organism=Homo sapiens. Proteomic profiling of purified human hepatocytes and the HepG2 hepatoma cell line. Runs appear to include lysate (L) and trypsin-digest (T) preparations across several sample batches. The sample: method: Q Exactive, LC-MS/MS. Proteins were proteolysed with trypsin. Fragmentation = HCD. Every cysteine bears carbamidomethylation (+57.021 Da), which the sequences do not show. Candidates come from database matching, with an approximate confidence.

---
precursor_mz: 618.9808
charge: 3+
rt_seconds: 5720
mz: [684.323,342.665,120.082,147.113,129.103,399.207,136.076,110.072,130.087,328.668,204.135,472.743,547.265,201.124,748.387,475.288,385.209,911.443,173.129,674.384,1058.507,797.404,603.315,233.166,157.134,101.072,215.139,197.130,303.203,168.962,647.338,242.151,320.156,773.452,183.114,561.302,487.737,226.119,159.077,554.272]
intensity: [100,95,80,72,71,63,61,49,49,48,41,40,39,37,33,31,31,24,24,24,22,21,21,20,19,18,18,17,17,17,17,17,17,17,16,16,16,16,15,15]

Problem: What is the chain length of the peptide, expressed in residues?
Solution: 16 residues in total.

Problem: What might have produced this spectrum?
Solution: QRFDHIFYTGN(+0.98)TAVGK
Estimated confidence: 99%

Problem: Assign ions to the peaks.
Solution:
684.323 b5
342.665 b5(2+)
120.082 F immonium
147.113 y1
129.103 y1-H2O
399.207 b6(2+)
136.076 Y immonium
110.072 H immonium
130.087 y1-NH3
204.135 y2
472.743 b7(2+)
547.265 b4
748.387 y8
475.288 y5
911.443 y9
1058.507 y10
797.404 b6
101.072 a1
303.203 y3
647.338 y7
159.077 internal TG
554.272 b8(2+)

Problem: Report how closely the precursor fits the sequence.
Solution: theoretical_mz=618.9760; error=+7.8 ppm.

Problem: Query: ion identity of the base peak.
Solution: m/z 684.323, ion b5, the first 5 residues (QRFDH), charge 1+.

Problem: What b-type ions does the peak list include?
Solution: b4, b5, b6, b7 and b8.